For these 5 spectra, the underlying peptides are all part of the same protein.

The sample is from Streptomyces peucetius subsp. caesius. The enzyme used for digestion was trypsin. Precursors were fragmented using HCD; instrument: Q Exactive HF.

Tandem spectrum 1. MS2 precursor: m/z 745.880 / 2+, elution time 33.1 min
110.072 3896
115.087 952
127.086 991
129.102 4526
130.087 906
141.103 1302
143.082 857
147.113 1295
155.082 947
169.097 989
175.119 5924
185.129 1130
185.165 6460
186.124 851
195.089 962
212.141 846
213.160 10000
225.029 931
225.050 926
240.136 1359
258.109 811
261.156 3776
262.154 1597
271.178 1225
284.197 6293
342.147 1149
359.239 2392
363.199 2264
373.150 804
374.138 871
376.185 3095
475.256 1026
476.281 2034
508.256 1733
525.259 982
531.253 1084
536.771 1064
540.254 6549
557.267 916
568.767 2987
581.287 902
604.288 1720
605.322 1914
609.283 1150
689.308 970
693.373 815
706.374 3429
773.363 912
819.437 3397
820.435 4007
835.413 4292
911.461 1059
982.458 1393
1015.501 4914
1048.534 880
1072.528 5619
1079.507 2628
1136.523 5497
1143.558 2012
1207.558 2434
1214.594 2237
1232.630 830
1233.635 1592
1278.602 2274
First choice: VLAAGPM[+15.9949]ETELTSR, probability 99%
Annotation:
110.072 3896 = n/a
115.087 952 = internal AA-CO
127.086 991 = internal GP-CO
129.102 4526 = n/a
130.087 906 = n/a
141.103 1302 = n/a
143.082 857 = internal AA
147.113 1295 = n/a
155.082 947 = internal GP
169.097 989 = n/a
175.119 5924 = y1
185.129 1130 = internal LA
185.165 6460 = a2
186.124 851 = n/a
195.089 962 = n/a
212.141 846 = n/a
213.160 10000 = b2
225.029 931 = n/a
225.050 926 = n/a
240.136 1359 = n/a
258.109 811 = n/a
261.156 3776 = n/a
262.154 1597 = y2
271.178 1225 = n/a
284.197 6293 = b3
342.147 1149 = n/a
359.239 2392 = n/a
363.199 2264 = y3
373.150 804 = n/a
374.138 871 = internal PM[+15.9949]E
376.185 3095 = n/a
475.256 1026 = n/a
476.281 2034 = y4
508.256 1733 = y9-CH4SO^2
525.259 982 = n/a
531.253 1084 = y9-H2O^2
536.771 1064 = y10-CH4SO^2
540.254 6549 = y9^2
557.267 916 = n/a
568.767 2987 = y10^2
581.287 902 = n/a
604.288 1720 = y11^2
605.322 1914 = y5
609.283 1150 = n/a
689.308 970 = n/a
693.373 815 = n/a
706.374 3429 = y6
773.363 912 = n/a
819.437 3397 = n/a
820.435 4007 = n/a
835.413 4292 = y7
911.461 1059 = n/a
982.458 1393 = y8
1015.501 4914 = y9-CH4SO
1048.534 880 = n/a
1072.528 5619 = y10-CH4SO
1079.507 2628 = y9
1136.523 5497 = y10
1143.558 2012 = y11-CH4SO
1207.558 2434 = y11
1214.594 2237 = y12-CH4SO
1232.630 830 = n/a
1233.635 1592 = n/a
1278.602 2274 = y12

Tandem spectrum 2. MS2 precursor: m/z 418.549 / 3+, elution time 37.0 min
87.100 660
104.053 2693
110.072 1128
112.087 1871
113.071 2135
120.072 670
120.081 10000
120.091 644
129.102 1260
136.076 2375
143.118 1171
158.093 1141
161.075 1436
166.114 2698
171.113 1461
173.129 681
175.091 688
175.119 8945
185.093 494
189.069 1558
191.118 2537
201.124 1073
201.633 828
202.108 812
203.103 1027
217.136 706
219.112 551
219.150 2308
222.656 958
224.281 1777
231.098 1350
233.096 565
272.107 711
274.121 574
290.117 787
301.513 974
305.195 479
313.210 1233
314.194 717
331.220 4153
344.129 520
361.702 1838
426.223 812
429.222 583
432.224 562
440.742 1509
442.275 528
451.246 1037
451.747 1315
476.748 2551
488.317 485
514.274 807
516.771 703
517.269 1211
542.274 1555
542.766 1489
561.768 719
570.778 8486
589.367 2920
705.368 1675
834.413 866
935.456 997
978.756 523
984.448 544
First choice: LGMTEYLDRR, probability 99%
Annotation:
87.100 660 = n/a
104.053 2693 = imm. M
110.072 1128 = n/a
112.087 1871 = imm. R-NH3
113.071 2135 = n/a
120.072 670 = n/a
120.081 10000 = n/a
120.091 644 = n/a
129.102 1260 = n/a
136.076 2375 = imm. Y
143.118 1171 = a2
158.093 1141 = y1-NH3
161.075 1436 = internal GM-CO
166.114 2698 = y2^2
171.113 1461 = b2
173.129 681 = n/a
175.091 688 = n/a
175.119 8945 = y1
185.093 494 = n/a
189.069 1558 = internal GM
191.118 2537 = n/a
201.124 1073 = n/a
201.633 828 = n/a
202.108 812 = n/a
203.103 1027 = internal TE-CO
217.136 706 = n/a
219.112 551 = n/a
219.150 2308 = n/a
222.656 958 = n/a
224.281 1777 = n/a
231.098 1350 = internal TE
233.096 565 = internal MT
272.107 711 = internal GMT-H2O
274.121 574 = n/a
290.117 787 = internal GMT
301.513 974 = n/a
305.195 479 = n/a
313.210 1233 = y2-H2O
314.194 717 = y2-NH3
331.220 4153 = y2
344.129 520 = n/a
361.702 1838 = y5^2
426.223 812 = y6^2
429.222 583 = y3-NH3
432.224 562 = n/a
440.742 1509 = n/a
442.275 528 = n/a
451.246 1037 = n/a
451.747 1315 = n/a
476.748 2551 = y7^2
488.317 485 = n/a
514.274 807 = n/a
516.771 703 = n/a
517.269 1211 = n/a
542.274 1555 = n/a
542.766 1489 = n/a
561.768 719 = y9-H2O^2
570.778 8486 = y9^2
589.367 2920 = n/a
705.368 1675 = y5-NH3
834.413 866 = y6-NH3
935.456 997 = y7-NH3
978.756 523 = n/a
984.448 544 = n/a

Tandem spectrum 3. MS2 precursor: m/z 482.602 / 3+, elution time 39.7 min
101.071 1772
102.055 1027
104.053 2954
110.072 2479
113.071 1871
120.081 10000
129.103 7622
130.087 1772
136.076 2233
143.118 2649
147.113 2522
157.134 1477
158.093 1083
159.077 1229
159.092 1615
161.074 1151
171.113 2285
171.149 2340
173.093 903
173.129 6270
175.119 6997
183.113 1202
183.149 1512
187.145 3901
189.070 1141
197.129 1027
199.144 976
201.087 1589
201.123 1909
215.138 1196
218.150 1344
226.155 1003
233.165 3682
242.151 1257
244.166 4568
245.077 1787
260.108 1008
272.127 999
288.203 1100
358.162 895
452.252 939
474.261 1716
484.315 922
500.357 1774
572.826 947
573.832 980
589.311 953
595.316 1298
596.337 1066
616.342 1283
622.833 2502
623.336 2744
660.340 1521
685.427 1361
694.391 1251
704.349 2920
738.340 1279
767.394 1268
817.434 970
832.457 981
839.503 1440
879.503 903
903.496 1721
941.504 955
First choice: IGMAGIAM[+15.9949]AEKLPK, probability 99%
Annotation:
101.071 1772 = n/a
102.055 1027 = imm. E
104.053 2954 = imm. M
110.072 2479 = n/a
113.071 1871 = n/a
120.081 10000 = n/a
129.103 7622 = y1-H2O
130.087 1772 = y1-NH3
136.076 2233 = n/a
143.118 2649 = a2
147.113 2522 = y1
157.134 1477 = n/a
158.093 1083 = n/a
159.077 1229 = n/a
159.092 1615 = n/a
161.074 1151 = n/a
171.113 2285 = b2
171.149 2340 = n/a
173.093 903 = n/a
173.129 6270 = n/a
175.119 6997 = n/a
183.113 1202 = n/a
183.149 1512 = n/a
187.145 3901 = n/a
189.070 1141 = n/a
197.129 1027 = n/a
199.144 976 = n/a
201.087 1589 = n/a
201.123 1909 = n/a
215.138 1196 = n/a
218.150 1344 = n/a
226.155 1003 = y2-H2O
233.165 3682 = n/a
242.151 1257 = n/a
244.166 4568 = y2
245.077 1787 = n/a
260.108 1008 = n/a
272.127 999 = n/a
288.203 1100 = n/a
358.162 895 = n/a
452.252 939 = y8^2
474.261 1716 = n/a
484.315 922 = n/a
500.357 1774 = n/a
572.826 947 = y11^2
573.832 980 = n/a
589.311 953 = n/a
595.316 1298 = n/a
596.337 1066 = n/a
616.342 1283 = n/a
622.833 2502 = n/a
623.336 2744 = n/a
660.340 1521 = n/a
685.427 1361 = y6
694.391 1251 = n/a
704.349 2920 = n/a
738.340 1279 = n/a
767.394 1268 = n/a
817.434 970 = n/a
832.457 981 = y7
839.503 1440 = y8-CH4SO
879.503 903 = n/a
903.496 1721 = y8
941.504 955 = n/a

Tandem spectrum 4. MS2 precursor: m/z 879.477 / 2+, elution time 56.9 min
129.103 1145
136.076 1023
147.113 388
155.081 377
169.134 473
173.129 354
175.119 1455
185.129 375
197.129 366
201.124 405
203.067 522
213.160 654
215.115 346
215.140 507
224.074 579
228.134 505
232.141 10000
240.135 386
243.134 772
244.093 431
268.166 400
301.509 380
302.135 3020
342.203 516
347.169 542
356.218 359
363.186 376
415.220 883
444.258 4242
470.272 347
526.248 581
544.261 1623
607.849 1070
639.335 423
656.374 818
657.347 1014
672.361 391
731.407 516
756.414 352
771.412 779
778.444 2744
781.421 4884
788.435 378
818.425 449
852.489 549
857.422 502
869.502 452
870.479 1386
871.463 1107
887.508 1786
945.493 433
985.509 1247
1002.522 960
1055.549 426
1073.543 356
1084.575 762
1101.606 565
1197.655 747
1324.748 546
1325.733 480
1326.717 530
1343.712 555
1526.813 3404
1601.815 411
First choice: SDVLELVDVSVVRDGR, probability 99%
Annotation:
129.103 1145 = n/a
136.076 1023 = n/a
147.113 388 = n/a
155.081 377 = n/a
169.134 473 = n/a
173.129 354 = n/a
175.119 1455 = y1
185.129 375 = n/a
197.129 366 = n/a
201.124 405 = n/a
203.067 522 = b2
213.160 654 = internal VL
215.115 346 = y2-NH3
215.140 507 = internal LE-CO
224.074 579 = n/a
228.134 505 = n/a
232.141 10000 = y2
240.135 386 = n/a
243.134 772 = internal LE
244.093 431 = n/a
268.166 400 = n/a
301.509 380 = n/a
302.135 3020 = b3
342.203 516 = internal VLE
347.169 542 = y3
356.218 359 = internal LEL
363.186 376 = n/a
415.220 883 = b4
444.258 4242 = y8^2
470.272 347 = internal VVRD
526.248 581 = b5-H2O
544.261 1623 = b5
607.849 1070 = y11^2
639.335 423 = b6-H2O
656.374 818 = n/a
657.347 1014 = b6
672.361 391 = y12^2
731.407 516 = n/a
756.414 352 = b7
771.412 779 = y7-NH3
778.444 2744 = y14^2
781.421 4884 = n/a
788.435 378 = y7
818.425 449 = n/a
852.489 549 = n/a
857.422 502 = n/a
869.502 452 = y8-H2O
870.479 1386 = p-H2O^2
871.463 1107 = n/a
887.508 1786 = y8
945.493 433 = n/a
985.509 1247 = y9-NH3
1002.522 960 = n/a
1055.549 426 = n/a
1073.543 356 = n/a
1084.575 762 = y10-NH3
1101.606 565 = y10
1197.655 747 = y11-NH3
1324.748 546 = n/a
1325.733 480 = y12-H2O
1326.717 530 = y12-NH3
1343.712 555 = n/a
1526.813 3404 = b14
1601.815 411 = n/a

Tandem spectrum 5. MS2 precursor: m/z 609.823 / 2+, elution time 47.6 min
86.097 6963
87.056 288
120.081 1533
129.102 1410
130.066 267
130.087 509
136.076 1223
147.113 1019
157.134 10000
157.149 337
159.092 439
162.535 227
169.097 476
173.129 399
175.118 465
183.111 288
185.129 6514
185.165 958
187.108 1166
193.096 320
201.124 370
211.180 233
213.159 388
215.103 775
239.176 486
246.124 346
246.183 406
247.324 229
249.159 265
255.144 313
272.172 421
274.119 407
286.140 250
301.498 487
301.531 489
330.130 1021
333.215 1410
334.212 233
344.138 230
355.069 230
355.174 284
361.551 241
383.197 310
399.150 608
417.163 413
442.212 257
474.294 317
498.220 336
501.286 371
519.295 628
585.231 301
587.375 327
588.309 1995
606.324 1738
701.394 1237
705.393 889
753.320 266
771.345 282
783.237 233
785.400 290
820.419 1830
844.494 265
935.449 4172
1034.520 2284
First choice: ALVDDVSWSVK, probability 99%
Annotation:
86.097 6963 = imm. L/I
87.056 288 = n/a
120.081 1533 = n/a
129.102 1410 = y1-H2O
130.066 267 = n/a
130.087 509 = y1-NH3
136.076 1223 = n/a
147.113 1019 = y1
157.134 10000 = a2
157.149 337 = n/a
159.092 439 = imm. W
162.535 227 = n/a
169.097 476 = internal VS-H2O
173.129 399 = n/a
175.118 465 = n/a
183.111 288 = n/a
185.129 6514 = b2
185.165 958 = internal LV-CO
187.108 1166 = internal VS
193.096 320 = n/a
201.124 370 = n/a
211.180 233 = n/a
213.159 388 = internal LV
215.103 775 = internal VD
239.176 486 = n/a
246.124 346 = internal SW-CO
246.183 406 = y2
247.324 229 = n/a
249.159 265 = n/a
255.144 313 = n/a
272.172 421 = n/a
274.119 407 = internal SW
286.140 250 = n/a
301.498 487 = n/a
301.531 489 = n/a
330.130 1021 = internal VDD
333.215 1410 = y3
334.212 233 = n/a
344.138 230 = n/a
355.069 230 = n/a
355.174 284 = n/a
361.551 241 = n/a
383.197 310 = n/a
399.150 608 = n/a
417.163 413 = internal DDVS
442.212 257 = n/a
474.294 317 = n/a
498.220 336 = n/a
501.286 371 = y4-H2O
519.295 628 = y4
585.231 301 = n/a
587.375 327 = n/a
588.309 1995 = y5-H2O
606.324 1738 = y5
701.394 1237 = n/a
705.393 889 = y6
753.320 266 = n/a
771.345 282 = n/a
783.237 233 = n/a
785.400 290 = n/a
820.419 1830 = y7
844.494 265 = n/a
935.449 4172 = y8
1034.520 2284 = y9

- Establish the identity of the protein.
  ABC transporter ATP-binding protein (OGH68_07805, A0ABY6I341).

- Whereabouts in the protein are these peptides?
  SDVLELVDVSVVRDGR (2-17), ALVDDVSWSVK (18-28), IGMAGIAMAEKLPK (80-93), LGMTEYLDRR (131-140), VLAAGPMETELTSR (223-236).

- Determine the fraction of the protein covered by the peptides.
  The coverage comes to 65 of 263 residues, or 25%.